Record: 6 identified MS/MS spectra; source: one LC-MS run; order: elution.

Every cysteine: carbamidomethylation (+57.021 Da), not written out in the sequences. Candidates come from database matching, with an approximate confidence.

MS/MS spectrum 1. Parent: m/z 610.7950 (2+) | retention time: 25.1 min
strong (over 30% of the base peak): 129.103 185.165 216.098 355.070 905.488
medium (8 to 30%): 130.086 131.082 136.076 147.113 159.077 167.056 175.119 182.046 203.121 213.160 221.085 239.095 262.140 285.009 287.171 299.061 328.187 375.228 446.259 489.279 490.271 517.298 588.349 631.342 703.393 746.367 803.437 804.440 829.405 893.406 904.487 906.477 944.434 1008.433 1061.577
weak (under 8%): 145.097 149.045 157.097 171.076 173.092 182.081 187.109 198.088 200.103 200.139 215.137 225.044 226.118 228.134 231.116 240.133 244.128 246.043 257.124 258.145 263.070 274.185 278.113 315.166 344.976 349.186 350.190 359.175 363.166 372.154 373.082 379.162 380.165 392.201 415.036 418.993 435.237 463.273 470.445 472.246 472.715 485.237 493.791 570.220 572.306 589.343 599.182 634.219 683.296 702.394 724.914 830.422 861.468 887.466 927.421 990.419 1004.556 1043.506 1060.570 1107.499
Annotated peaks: 129.103 y(1)-H2O | 130.086 y(1)-NH3 | 147.113 y(1) | 185.165 a(2) | 213.160 b(2) | 244.128 y(2)-H2O | 257.124 NAA internal | 262.140 y(2) | 328.187 b(3) | 372.154 N[Deamidated]NAA internal | 375.228 y(3) | 446.259 y(4) | 517.298 y(5) | 631.342 y(6) | 746.367 y(7) | 829.405 y(8)-CH4SO | 893.406 y(8) | 944.434 y(9)-CH4SO | 990.419 y(9)-H2O | 1008.433 y(9) | 1043.506 y(10)-CH4SO | 1107.499 y(10)
Leading candidate: IVDM[Oxidation]N[Deamidated]NAAIDK
ID confidence: 95%
Calculated monoisotopic mass: 1219.5755 Da

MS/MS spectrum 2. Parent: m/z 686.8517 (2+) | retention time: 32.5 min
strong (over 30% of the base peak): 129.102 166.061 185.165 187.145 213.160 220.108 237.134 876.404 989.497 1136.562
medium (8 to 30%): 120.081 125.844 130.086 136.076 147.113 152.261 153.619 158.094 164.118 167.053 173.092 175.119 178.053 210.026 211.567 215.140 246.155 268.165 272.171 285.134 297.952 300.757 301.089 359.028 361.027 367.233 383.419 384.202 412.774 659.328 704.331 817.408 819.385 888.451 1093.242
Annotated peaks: 120.081 imm F | 158.094 y(1)-NH3 | 175.119 y(1) | 237.134 b(2) | 246.155 y(2) | 384.202 b(3) | 704.331 y(6) | 817.408 y(7) | 888.451 y(8) | 989.497 y(9) | 1136.562 y(10)
Leading candidate: VHFTAIQSNEAR
ID confidence: 99%
Calculated monoisotopic mass: 1371.6895 Da

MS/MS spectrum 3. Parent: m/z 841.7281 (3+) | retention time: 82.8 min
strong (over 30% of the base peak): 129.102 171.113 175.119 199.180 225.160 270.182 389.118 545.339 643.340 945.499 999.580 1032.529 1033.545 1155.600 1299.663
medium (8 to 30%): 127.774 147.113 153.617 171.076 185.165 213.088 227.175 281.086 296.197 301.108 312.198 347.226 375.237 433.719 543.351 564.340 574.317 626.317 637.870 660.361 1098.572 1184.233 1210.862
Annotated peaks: 175.119 y(1) | 199.180 a(2) | 227.175 b(2) | 375.237 y(3) | 545.339 y(5) | 643.340 y(6)-NH3 | 660.361 y(6) | 945.499 y(9) | 1032.529 y(10)
Leading candidate: ILESACGPCIGM[Oxidation]GQSPSTDAVSLR via the M+1 peak
ID confidence: 90%
Calculated monoisotopic mass: 2521.1611 Da

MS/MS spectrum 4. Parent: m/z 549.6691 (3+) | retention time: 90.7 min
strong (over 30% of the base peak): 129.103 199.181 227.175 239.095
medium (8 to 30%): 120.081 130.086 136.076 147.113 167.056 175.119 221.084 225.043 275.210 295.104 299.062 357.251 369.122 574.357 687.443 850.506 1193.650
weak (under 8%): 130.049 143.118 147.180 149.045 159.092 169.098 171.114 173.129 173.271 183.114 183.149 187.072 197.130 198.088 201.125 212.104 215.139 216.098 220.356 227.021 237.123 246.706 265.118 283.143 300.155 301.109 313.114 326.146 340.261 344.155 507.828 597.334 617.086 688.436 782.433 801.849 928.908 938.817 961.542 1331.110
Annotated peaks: 129.103 y(1)-H2O | 130.086 y(1)-NH3 | 136.076 imm Y | 143.118 IG-CO internal | 147.113 y(1) | 171.114 IG internal | 187.072 GE internal | 198.088 GGT-H2O internal | 199.181 a(2) | 216.098 GGT internal | 227.175 b(2) | 275.210 y(2) | 300.155 LGE internal | 340.261 b(3) | 344.155 GGTQ internal | 574.357 y(5) | 597.334 y(11)^2 | 687.443 y(6) | 850.506 y(7) | 961.542 y(8)-NH3 | 1193.650 y(11)
Leading candidate: IILIGGTQYLGEIKK via the M+1 peak
ID confidence: 99%
Calculated monoisotopic mass: 1644.9814 Da

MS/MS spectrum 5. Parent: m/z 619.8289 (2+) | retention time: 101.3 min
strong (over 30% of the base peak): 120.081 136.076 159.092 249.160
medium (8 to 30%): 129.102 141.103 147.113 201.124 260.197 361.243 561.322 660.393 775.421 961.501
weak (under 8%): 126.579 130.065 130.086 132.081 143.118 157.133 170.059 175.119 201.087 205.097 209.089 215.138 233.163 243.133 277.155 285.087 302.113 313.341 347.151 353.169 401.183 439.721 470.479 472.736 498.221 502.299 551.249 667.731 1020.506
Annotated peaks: 129.102 y(1)-H2O | 130.086 y(1)-NH3 | 136.076 imm Y | 147.113 y(1) | 159.092 imm W | 201.087 AE internal | 215.138 TI internal | 249.160 a(2) | 260.197 y(2) | 277.155 b(2) | 302.113 WD internal | 361.243 y(3) | 401.183 WDV internal | 472.736 y(8)-NH3^2 | 561.322 y(5) | 660.393 y(6) | 775.421 y(7) | 961.501 y(8)
Leading candidate: YLWDVAETIK via the M+1 peak
ID confidence: 99%
Calculated monoisotopic mass: 1236.6390 Da

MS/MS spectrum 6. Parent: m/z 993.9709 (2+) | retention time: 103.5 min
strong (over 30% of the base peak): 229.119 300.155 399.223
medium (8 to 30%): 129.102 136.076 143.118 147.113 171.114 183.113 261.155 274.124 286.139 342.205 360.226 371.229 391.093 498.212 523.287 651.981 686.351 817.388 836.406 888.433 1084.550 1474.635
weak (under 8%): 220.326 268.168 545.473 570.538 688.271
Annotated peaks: 129.102 y(1)-H2O | 136.076 imm Y | 143.118 AV-CO internal | 147.113 y(1) | 171.114 AV internal | 229.119 b(2) | 261.155 y(2) | 268.168 PVA internal | 274.124 IC internal | 286.139 DAV internal | 300.155 b(3) | 360.226 y(3) | 371.229 a(4) | 391.093 CDD internal | 399.223 b(4) | 523.287 y(4) | 686.351 y(5) | 817.388 y(6) | 888.433 y(7) | 1084.550 y(9) | 1474.635 y(12)
Leading candidate: LDAVICDDPVAMYYVNK via the M+1 peak
ID confidence: 99%
Calculated monoisotopic mass: 1984.9274 Da

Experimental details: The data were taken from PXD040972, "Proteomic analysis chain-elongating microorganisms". Conditions of this sample: organism: Clostridium kluyveri-dominated enrichment culture; material: cell pellet; medium: mineral medium. Cleavage enzyme: trypsin. Spectra were recorded on Q Exactive using HCD fragmentation.